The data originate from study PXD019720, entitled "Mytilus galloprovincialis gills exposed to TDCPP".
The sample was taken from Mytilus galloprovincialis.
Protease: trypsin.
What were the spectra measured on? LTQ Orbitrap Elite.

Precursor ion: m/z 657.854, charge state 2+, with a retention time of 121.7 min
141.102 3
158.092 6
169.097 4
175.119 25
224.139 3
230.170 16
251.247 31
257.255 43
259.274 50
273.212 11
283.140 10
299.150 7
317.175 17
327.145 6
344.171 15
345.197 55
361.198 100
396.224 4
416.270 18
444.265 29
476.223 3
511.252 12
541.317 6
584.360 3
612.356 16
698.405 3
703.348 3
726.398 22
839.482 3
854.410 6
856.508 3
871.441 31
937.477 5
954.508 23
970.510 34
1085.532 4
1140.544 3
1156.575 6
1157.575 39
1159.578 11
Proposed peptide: (tmt)-DVPANLDWR
Confidence in the match: 0.99
Next best: none
Chemical formula: C56[13C]4H92N15[15N]O17
Matched intensity: 66%
Bonds covered: 8 of 8
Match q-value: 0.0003
Stretches of unproven order: none
Fragment annotation: 141.10 = int. PA-CO; 158.09 = y1-NH3; 169.10 = int. PA; 175.12 = y1; 230.17 = cleaved tag; 283.14 = int. PAN; 344.17 = y2-NH3; 345.20 = b1; 361.20 = y2; 396.22 = int. PANL; 416.27 = a2; 444.27 = b2; 476.22 = y3; 511.25 = int. PANLD; 541.32 = b3; 584.36 = a4; 612.36 = b4; 698.41 = a5; 703.35 = y5; 726.40 = b5; 839.48 = b6; 854.41 = y7-NH3; 871.44 = y7; 937.48 = b7-NH3; 954.51 = b7; 970.51 = y8